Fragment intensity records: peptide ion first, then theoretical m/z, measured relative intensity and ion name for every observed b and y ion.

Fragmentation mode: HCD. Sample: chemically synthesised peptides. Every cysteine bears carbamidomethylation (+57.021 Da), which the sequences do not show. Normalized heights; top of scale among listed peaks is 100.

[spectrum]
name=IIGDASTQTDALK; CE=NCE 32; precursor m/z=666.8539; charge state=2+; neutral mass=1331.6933
# mass/charge,rel_int [%],Annotation
147.113,6,y1
227.175,36,b2
260.197,4,y2
284.197,5,b3
331.234,8,y3
399.224,5,b4
446.261,8,y4
470.261,1,b5
547.309,13,y5
610.312,4,y12^2+
658.341,3,b7
675.367,7,y6
776.415,12,y7
863.447,23,y8
934.484,20,y9
1049.511,9,y10
1106.532,100,y11
1219.616,8,y12

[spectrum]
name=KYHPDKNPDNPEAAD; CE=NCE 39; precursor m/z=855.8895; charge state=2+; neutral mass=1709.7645
# mass/charge,rel_int [%],Annotation
134.045,4,y1
205.082,15,y2
276.119,5,y3
292.166,23,b2
429.224,100,b3
442.225,3,b7^2+
502.214,42,y5
548.265,21,b9^2+
605.286,10,b10^2+
641.304,18,b5
718.334,5,b12^2+
769.399,10,b6
828.337,7,y8
883.442,12,b7
980.495,4,b8
1095.522,11,b9
1209.565,18,b10
1282.555,3,y12

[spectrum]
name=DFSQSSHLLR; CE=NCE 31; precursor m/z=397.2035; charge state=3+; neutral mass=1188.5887
# mass/charge,rel_int [%],Annotation
175.119,46,y1
263.103,10,b2
269.677,22,y4^2+
288.203,30,y2
313.193,12,y5^2+
356.709,24,y6^2+
395.162,3,b7^2+
401.287,48,y3
420.738,4,y7^2+
464.254,39,y8^2+
508.246,2,b9^2+
538.346,29,y4
625.378,34,y5
712.410,100,y6
840.469,2,y7

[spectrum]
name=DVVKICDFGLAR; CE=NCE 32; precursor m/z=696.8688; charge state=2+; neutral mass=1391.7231
# mass/charge,rel_int [%],Annotation
175.119,13,y1
215.103,62,b2
246.156,4,y2
314.171,20,b3
359.240,2,y3
416.262,8,y4
442.266,6,b4
476.239,2,y8^2+
540.287,76,y9^2+
555.350,22,b5
563.330,48,y5
589.821,43,y10^2+
639.355,7,y11^2+
678.357,17,y6
715.381,2,b6
830.408,6,b7
838.388,94,y7
951.472,100,y8
1079.567,44,y9
1178.635,11,y10

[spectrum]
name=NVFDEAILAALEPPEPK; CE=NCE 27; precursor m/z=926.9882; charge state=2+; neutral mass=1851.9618
# mass/charge,rel_int [%],Annotation
214.119,14,b2
244.166,14,y2
361.187,6,b3
470.261,3,y4
476.214,4,b4
567.314,100,y5
605.257,5,b5
676.294,20,b6
696.356,16,y6
789.378,18,b7
809.440,16,y7
880.477,30,y8
902.462,9,b8
951.515,39,y9
973.499,11,b9
1044.536,12,b10
1064.599,38,y10
1157.620,5,b11
1177.683,16,y11
1248.720,10,y12
1286.663,4,b12
1377.762,4,y13
1492.789,7,y14
1639.858,8,y15

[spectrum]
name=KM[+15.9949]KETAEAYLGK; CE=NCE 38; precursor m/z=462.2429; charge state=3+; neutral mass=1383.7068
# mass/charge,rel_int [%],Annotation
147.113,31,y1
159.113,1,y3^2+
204.134,100,y2
240.644,2,y4^2+
267.141,1,b4^2+
276.138,12,b2
317.218,60,y3
317.665,3,b5^2+
353.184,1,b6^2+
404.233,3,b3
417.705,2,b7^2+
453.223,4,b8^2+
480.282,23,y4
533.275,3,b4
551.319,24,y5
634.323,2,b5
680.361,11,y6
705.360,2,b6
751.398,4,y7
852.446,2,y8
905.440,2,b8
981.489,1,y9